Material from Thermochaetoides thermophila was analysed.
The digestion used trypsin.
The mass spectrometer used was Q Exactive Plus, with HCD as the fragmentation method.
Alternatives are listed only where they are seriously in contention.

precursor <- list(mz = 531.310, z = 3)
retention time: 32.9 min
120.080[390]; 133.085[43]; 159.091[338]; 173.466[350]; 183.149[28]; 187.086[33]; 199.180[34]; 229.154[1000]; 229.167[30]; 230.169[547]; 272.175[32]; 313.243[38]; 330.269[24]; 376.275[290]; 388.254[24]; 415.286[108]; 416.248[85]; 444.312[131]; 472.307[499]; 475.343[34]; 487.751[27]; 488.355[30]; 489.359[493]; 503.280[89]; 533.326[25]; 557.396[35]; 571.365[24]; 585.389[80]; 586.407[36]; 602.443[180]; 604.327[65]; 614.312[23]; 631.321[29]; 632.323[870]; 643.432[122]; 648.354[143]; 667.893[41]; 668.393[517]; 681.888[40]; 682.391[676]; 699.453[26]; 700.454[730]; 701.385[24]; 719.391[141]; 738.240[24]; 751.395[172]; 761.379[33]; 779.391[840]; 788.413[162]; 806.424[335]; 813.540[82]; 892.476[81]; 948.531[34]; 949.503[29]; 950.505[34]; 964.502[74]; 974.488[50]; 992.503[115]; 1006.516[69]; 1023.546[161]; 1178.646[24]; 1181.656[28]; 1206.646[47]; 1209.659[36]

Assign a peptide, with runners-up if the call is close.
(tmt)-WSEFLGGK(tmt)PL [secure, 99%]

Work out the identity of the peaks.
229.15: y2
586.41: y3
643.43: y4
700.45: y5
813.54: y6
416.25: b1
503.28: b2
632.32: b3
779.39: b4
892.48: b5
949.50: b6
1006.52: b7
682.39: b8^2
614.31: b3-H2O
761.38: b4-H2O
388.25: a1
604.33: a3
751.40: a4
415.29: internal-GK(tmt)
472.31: internal-GGK(tmt)
585.39: internal-LGGK(tmt)
120.08: imm F
159.09: imm W
230.17: intact tag
950.51: b6 M+1